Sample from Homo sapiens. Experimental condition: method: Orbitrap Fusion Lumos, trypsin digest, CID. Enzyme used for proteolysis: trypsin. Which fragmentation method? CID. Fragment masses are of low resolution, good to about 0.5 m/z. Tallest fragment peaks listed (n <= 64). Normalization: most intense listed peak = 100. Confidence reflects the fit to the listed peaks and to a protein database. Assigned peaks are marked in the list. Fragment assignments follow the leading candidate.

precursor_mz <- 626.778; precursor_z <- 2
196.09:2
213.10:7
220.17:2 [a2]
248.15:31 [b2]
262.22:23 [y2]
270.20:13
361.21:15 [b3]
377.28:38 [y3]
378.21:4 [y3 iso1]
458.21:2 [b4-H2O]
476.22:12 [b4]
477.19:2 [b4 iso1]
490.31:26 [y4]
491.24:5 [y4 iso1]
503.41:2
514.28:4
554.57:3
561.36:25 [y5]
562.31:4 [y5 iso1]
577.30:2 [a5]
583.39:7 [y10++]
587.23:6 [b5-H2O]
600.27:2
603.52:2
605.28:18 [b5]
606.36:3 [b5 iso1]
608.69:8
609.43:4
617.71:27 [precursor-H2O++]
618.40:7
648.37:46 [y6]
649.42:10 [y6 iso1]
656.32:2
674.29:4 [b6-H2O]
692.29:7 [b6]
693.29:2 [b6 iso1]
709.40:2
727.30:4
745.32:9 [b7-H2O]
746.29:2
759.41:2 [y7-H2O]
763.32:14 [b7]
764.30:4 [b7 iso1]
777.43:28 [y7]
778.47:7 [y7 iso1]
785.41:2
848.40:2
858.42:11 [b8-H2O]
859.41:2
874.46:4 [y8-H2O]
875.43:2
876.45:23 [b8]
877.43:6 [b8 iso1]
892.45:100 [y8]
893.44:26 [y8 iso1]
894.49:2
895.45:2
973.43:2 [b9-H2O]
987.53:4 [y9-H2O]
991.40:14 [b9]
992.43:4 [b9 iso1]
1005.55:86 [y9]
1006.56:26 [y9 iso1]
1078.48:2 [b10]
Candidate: SC(cam)IN(deam)ESAIDSR - firm
Elemental formula: C48H81N15O22S
Calculated mass: 1251.5401 Da
Explained intensity: 90%
Backbone bonds with an ion: 10 of 10
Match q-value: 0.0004
Protein: Neprilysin (MME, P08473)
Position in protein: 142-152
Observed mass: 1251.541 Da
Stretches of unproven order: none